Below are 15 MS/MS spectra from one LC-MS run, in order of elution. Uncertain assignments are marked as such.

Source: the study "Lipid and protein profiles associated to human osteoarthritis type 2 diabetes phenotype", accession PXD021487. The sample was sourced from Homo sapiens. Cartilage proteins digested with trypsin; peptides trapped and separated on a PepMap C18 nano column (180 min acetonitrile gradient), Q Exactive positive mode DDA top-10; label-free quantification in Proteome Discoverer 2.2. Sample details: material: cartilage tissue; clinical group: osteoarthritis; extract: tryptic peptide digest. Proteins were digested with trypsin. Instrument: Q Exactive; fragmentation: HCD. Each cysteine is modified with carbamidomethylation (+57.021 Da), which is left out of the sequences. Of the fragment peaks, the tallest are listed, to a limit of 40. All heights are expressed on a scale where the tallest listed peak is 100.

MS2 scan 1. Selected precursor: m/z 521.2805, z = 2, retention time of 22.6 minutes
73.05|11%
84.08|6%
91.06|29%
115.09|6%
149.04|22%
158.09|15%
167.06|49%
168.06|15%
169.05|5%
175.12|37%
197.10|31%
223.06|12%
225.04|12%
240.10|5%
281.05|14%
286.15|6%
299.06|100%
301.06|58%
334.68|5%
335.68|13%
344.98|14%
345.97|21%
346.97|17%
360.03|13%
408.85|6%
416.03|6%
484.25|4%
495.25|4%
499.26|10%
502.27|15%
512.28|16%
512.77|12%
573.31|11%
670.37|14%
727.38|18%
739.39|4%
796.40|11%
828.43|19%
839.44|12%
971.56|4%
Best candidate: GRTGPAGAAGAR (secure)
Fragment annotation:
y1-NH3 158.09
y1 175.12
b2-NH3 197.10
y3-NH3 286.15
b8^2 334.68
y8^2 335.68
y11-NH3^2 484.25
y6 502.27
parent-H2O^2 512.28
parent-NH3^2 512.77
y7 573.31
y8 670.37
y9 727.38
b9 739.39
b10 796.40
y10 828.43

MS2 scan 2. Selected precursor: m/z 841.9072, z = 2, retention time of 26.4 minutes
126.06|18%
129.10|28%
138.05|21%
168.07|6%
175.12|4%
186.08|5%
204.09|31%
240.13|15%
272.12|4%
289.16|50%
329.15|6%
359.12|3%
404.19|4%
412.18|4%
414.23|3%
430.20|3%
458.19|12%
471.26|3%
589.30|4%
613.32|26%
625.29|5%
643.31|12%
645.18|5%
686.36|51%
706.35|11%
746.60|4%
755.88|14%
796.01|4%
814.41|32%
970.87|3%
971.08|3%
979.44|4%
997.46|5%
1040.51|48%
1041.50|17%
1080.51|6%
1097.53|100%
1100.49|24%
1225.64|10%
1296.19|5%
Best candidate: GDVGEKGPEGAPGKDGGR (secure)
Fragment annotation:
y1 175.12
b3 272.12
y3 289.16
b4 329.15
y4 404.19
a5 430.20
b5 458.19
y6 589.30
y13^2 613.32
b7-H2O 625.29
b7 643.31
y7 686.36
y15^2 706.35
y16^2 755.88
y9 814.41
b11-H2O 979.44
b11 997.46
y11 1040.51
y12-NH3 1080.51
y12 1097.53
y13 1225.64

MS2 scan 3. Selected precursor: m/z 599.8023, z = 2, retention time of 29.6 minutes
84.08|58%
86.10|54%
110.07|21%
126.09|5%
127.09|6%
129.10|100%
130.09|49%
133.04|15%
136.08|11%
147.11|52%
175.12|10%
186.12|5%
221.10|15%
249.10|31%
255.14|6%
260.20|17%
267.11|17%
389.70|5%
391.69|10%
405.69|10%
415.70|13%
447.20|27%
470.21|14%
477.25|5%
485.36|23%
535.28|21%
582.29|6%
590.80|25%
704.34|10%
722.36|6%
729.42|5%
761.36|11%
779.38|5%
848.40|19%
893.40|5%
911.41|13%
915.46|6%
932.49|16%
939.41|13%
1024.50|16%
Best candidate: EHGRLEGCLK (secure)
Fragment annotation:
K-NH3 immonium 84.08
L/I immonium 86.10
H immonium 110.07
y1-H2O 129.10
y1-NH3 130.09
C(cam) immonium 133.04
y1 147.11
b2-H2O 249.10
y2 260.20
b2 267.11
b8^2 470.21
y4 477.25
y9^2 535.28
parent-H2O^2 590.80
b6-H2O 704.34
b6 722.36
b7-H2O 761.36
b7 779.38
a8 911.41
y8-NH3 915.46
y8 932.49
b8 939.41

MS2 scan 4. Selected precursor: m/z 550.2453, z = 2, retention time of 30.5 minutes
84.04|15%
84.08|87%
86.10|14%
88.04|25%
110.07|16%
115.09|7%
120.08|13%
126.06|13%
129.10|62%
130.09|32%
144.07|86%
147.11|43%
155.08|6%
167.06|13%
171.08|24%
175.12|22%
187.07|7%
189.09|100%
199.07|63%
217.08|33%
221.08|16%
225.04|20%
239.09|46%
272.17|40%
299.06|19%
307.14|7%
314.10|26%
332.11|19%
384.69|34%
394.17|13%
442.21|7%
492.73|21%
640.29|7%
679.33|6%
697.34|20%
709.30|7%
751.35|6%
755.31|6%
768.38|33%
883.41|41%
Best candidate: DTDAFRSCK (secure)
Fragment annotation:
K-NH3 immonium 84.08
a1 88.04
F immonium 120.08
y1-H2O 129.10
y1-NH3 130.09
y1 147.11
int(DA) 187.07
a2 189.09
b2-H2O 199.07
b2 217.08
y2 307.14
b3-H2O 314.10
b3 332.11
y6^2 384.69
y3 394.17
y7^2 442.21
y8^2 492.73
y5-H2O 679.33
y5 697.34
y6-NH3 751.35
y6 768.38
y7 883.41

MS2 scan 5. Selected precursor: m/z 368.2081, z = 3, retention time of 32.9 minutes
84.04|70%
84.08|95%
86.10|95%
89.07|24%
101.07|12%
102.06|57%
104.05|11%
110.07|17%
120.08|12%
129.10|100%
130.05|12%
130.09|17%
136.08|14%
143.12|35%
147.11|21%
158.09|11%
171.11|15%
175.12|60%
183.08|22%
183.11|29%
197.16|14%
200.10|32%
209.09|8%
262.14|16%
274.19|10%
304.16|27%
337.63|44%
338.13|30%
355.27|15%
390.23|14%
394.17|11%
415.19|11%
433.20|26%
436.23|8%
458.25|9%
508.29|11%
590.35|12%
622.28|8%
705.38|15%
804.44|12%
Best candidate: VAQVDSLKDK (secure)
Fragment annotation:
Q-NH3 immonium 84.04
K-NH3 immonium 84.08
L/I immonium 86.10
Q immonium 101.07
y1-H2O 129.10
y1-NH3 130.09
a2 143.12
y1 147.11
b2 171.11
y2 262.14
y3 390.23
y5 590.35
y6 705.38
y7 804.44

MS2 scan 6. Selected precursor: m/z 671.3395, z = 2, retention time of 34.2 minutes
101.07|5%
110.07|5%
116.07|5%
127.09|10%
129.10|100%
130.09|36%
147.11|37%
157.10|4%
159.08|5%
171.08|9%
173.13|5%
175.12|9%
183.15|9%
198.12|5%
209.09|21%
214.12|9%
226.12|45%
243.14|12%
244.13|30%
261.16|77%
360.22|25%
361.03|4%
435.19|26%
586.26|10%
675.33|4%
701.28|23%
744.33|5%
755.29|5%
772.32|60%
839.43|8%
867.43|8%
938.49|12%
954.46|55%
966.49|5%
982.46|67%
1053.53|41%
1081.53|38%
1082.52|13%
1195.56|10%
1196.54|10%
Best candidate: DGQERDAPIVNK (secure)
Fragment annotation:
Q immonium 101.07
y1-H2O 129.10
y1-NH3 130.09
y1 147.11
int(VN) 214.12
y2-H2O 243.14
y2-NH3 244.13
y2 261.16
y3 360.22
b8^2 435.19
b5 586.26
b6 701.28
a7 744.33
b7-NH3 755.29
b7 772.32
a9 954.46
b9 982.46
a10 1053.53
b10 1081.53
b11 1195.56

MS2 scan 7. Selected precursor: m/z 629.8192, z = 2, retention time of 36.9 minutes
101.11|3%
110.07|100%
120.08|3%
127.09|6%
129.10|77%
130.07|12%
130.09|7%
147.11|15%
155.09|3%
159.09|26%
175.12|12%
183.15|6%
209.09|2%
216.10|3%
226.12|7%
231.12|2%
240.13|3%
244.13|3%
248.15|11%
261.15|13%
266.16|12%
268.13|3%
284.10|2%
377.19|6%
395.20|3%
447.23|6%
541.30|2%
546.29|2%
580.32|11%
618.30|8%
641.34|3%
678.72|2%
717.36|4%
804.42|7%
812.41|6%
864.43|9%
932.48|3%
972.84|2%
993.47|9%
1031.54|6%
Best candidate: HKEFVGNWNK (secure)
Fragment annotation:
K immonium 101.11
H immonium 110.07
F immonium 120.08
y1-H2O 129.10
y1-NH3 130.09
y1 147.11
W immonium 159.09
y2-NH3 244.13
b2-H2O 248.15
y2 261.15
b2 266.16
b3-H2O 377.19
b3 395.20
y3 447.23
y5 618.30
b5 641.34
y6 717.36
b7 812.41
y7 864.43
y8 993.47

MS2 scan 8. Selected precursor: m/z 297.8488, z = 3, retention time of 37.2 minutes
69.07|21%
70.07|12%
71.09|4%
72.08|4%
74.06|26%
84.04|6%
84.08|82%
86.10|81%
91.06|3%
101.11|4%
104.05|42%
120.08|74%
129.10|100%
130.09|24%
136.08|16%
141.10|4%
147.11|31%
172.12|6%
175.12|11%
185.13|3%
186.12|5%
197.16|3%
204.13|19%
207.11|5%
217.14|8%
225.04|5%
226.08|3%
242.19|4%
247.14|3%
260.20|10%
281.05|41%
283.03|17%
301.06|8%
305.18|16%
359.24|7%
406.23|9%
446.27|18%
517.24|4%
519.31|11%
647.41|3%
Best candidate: MIKLTTGK (secure)
Fragment annotation:
y1^2 74.06
K-NH3 immonium 84.08
L/I immonium 86.10
K immonium 101.11
M immonium 104.05
y1-H2O 129.10
y1-NH3 130.09
y1 147.11
y2-H2O 186.12
y2 204.13
a2 217.14
y3 305.18
y4 406.23
parent^2 446.27
y5 519.31
y6 647.41

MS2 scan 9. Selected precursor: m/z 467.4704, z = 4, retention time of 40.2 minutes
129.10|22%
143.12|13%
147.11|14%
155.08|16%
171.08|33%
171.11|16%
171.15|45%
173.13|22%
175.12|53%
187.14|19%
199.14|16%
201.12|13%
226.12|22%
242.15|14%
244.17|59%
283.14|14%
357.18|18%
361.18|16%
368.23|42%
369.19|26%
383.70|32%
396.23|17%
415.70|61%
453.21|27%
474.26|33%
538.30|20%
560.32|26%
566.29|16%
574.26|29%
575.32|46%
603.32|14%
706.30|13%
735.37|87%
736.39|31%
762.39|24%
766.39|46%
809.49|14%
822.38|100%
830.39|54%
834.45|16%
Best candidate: not identified

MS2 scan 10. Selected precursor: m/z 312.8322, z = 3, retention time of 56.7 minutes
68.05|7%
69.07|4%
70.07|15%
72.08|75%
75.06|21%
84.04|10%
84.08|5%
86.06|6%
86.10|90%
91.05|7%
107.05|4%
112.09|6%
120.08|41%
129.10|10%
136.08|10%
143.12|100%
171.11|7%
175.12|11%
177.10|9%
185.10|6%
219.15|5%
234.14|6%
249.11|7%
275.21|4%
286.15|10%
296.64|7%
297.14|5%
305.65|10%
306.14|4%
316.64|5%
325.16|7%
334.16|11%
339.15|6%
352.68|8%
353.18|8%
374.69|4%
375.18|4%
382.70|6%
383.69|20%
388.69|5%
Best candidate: LGSSMNSIK (uncertain)
Fragment annotation:
K-NH3 immonium 84.08
L/I immonium 86.10
y1-H2O 129.10
a2 143.12
b2 171.11
y7-H2O^2 374.69
y7-NH3^2 375.18
y7^2 383.69

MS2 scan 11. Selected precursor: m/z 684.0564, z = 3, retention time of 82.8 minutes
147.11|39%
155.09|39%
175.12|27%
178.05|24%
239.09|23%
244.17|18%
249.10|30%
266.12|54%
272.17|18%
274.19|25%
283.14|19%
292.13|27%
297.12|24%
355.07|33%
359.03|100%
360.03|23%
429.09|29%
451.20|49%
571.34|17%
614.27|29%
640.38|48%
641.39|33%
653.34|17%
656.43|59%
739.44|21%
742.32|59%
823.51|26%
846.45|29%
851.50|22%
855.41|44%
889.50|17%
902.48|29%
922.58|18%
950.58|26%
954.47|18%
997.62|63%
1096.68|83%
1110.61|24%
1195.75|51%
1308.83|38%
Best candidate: HQGQYQLVVSLRPGQLVK (secure)
Fragment annotation:
y1 147.11
y4^2 244.17
b2-NH3 249.10
b2 266.12
int(PGQ) 283.14
int(QY) 292.13
b4 451.20
b5 614.27
y6 641.39
b6 742.32
b15^2 846.45
b7 855.41
b8 954.47
y9 997.62
y10 1096.68
y11 1195.75
y12 1308.83

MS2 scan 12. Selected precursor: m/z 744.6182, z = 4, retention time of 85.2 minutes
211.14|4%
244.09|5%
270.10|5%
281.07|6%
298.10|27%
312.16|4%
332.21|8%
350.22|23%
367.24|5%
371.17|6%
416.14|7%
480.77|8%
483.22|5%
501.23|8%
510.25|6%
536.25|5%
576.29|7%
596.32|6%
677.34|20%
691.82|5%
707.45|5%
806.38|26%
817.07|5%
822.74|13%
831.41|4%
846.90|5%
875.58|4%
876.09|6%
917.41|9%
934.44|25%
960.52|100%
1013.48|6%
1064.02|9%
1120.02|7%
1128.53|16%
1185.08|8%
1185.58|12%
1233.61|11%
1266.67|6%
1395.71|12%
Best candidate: LVHCPIETQVLREAEEHQETQCLR (probable)
Fragment annotation:
int(PI) 211.14
int(HC-CO) 270.10
int(HC) 298.10
b3-H2O 332.21
b3 350.22
int(CPI) 371.17
b4 510.25
y8^2 536.25
y4 576.29
y5 677.34
y6 806.38
y20^3 822.74
b7-H2O 831.41
y21^3 876.09
y7-NH3 917.41
y7 934.44
y16^2 1013.48
y17^2 1064.02
y18-NH3^2 1120.02
y18^2 1128.53
y19^2 1185.08
y19^2 13C 1185.58
y20^2 1233.61

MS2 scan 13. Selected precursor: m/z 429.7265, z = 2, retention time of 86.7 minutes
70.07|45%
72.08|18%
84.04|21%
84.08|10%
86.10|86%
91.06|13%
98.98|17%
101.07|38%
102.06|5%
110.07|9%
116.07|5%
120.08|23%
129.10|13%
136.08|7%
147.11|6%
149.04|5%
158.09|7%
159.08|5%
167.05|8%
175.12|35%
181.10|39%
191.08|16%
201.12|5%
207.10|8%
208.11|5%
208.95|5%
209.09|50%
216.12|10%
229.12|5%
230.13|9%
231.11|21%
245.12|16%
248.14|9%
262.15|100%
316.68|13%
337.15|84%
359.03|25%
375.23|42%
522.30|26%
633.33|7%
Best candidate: [-17.0265]-QPQFISR (secure)
Fragment annotation:
P immonium 70.07
a1 84.04
L/I immonium 86.10
Q immonium 101.07
F immonium 120.08
y1-NH3 158.09
y1 175.12
a2 181.10
b2-H2O 191.08
int(IS) 201.12
b2 209.09
y2-NH3 245.12
y2 262.15
y5-H2O^2 316.68
b3 337.15
y3 375.23
y4 522.30
y5-NH3 633.33

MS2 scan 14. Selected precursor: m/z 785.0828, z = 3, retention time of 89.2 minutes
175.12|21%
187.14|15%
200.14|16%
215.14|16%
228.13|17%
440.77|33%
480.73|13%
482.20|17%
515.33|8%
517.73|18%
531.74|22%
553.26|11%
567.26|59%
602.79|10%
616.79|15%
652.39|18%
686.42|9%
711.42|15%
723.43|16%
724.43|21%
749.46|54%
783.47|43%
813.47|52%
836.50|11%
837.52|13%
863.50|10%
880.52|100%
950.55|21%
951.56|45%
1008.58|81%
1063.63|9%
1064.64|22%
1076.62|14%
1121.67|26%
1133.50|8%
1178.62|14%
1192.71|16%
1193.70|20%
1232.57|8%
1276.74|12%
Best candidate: M[+15.9949]HKEEHEVAVLGPPPSTILPR (uncertain)
Fragment annotation:
y1 175.12
y8^2 440.77
y6 686.42
y7 783.47
y8-NH3 863.50
y8 880.52

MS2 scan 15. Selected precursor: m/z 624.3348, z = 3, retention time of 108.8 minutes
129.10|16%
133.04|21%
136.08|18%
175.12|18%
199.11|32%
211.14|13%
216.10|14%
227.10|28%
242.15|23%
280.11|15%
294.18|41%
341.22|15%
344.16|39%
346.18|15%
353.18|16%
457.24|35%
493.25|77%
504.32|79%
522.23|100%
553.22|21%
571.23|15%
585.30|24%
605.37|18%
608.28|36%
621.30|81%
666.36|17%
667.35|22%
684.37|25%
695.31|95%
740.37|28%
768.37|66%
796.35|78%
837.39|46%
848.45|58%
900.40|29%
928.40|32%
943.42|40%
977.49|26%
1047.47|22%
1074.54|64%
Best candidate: NTQIQVLPEGGETPIFK (secure)
Fragment annotation:
y1-H2O 129.10
b2 216.10
y2 294.18
int(IQV) 341.22
b3 344.16
b4 457.24
y4 504.32
b5 585.30
y5 605.37
b6 684.37
y8 848.45
y9 977.49
y10 1074.54